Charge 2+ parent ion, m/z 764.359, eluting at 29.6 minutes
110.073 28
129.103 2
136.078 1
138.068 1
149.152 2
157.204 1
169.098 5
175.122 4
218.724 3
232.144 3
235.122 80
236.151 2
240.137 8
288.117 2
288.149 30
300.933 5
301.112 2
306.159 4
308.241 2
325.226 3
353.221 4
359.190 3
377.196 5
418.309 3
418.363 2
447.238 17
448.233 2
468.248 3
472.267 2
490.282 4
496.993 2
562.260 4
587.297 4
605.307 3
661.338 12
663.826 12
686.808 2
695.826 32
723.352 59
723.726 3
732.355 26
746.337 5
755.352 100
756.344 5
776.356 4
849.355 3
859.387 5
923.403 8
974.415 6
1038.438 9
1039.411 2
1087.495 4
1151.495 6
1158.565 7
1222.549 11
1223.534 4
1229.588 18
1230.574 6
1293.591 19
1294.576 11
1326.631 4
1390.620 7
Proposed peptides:
#1 HPAALDM[Oxidation]DVDNTGR (99%)
Bond coverage: 12 of 13
Organism: Brochothrix thermosphacta
Measured neutral mass: 1526.703 Da
Interpreted peaks: y1 at 175.122; y2 at 232.144; y4 at 447.238; y5 at 562.260; y6 at 661.338; y7 at 776.356; y8 at 923.403; y9 at 1038.438; y10 at 1151.495; y11 at 1222.549; y12 at 1293.591; y13 at 1390.620; y13^2 at 695.826; b2 at 235.122; b3 at 306.159; b4 at 377.196; b5 at 490.282; b6 at 605.307; y12-CH4SO at 1229.588; y13-CH4SO^2 at 663.826; y13-H2O^2 at 686.808; b3-H2O at 288.149; b4-H2O at 359.190; b5-H2O at 472.267; b6-H2O at 587.297; b8-H2O at 849.355; parent-CH4SO^2 at 732.355; parent-H2O^2 at 755.352; internal PA at 169.098; internal PAA at 240.137; internal PAAL at 353.221; internal PAALD at 468.248; imm(H) at 110.073

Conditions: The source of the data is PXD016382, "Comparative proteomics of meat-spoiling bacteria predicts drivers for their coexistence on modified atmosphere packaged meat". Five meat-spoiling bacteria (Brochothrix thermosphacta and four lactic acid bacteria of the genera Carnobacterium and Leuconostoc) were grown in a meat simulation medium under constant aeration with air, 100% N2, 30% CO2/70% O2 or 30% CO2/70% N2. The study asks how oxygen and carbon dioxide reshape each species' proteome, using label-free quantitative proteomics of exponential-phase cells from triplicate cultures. Recorded for this sample: material: bacterial cells; medium: meat simulation medium; time: exponential growth phase. Proteolytic enzyme: trypsin. The mass spectrometer used was Q Exactive HF-X, with HCD as the fragmentation method.